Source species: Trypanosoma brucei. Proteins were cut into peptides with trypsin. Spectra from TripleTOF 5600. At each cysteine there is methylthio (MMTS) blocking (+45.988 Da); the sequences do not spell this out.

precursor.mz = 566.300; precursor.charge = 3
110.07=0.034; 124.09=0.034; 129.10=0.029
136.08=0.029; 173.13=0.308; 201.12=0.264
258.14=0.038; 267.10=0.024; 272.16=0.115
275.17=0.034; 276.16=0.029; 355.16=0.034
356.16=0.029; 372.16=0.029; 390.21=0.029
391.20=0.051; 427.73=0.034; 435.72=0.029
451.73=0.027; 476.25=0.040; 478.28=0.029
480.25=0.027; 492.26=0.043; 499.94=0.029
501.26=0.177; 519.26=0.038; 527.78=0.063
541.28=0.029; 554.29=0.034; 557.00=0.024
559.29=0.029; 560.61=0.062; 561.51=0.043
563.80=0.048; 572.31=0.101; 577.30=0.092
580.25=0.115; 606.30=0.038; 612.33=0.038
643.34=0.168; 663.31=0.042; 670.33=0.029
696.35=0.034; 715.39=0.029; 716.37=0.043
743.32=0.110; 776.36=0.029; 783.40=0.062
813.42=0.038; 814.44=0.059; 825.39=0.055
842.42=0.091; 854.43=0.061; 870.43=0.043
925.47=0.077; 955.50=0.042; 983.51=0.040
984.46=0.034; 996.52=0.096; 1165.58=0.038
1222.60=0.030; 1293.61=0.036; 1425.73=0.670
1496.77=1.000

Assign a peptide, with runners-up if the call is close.
TVAPTRDELAAAPEQK (prob. 99%)

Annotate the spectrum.
129.10	y1-H2O
173.13	a2
201.12	b2
258.14	y2-NH3
272.16	b3
275.17	y2
355.16	internal PEQ
435.72	b8++
492.26	b9++
501.26	y4
527.78	b10++
554.29	y5-H2O
572.31	y5
643.34	y6
870.43	b8
983.51	b9
1425.73	y13
1496.77	y14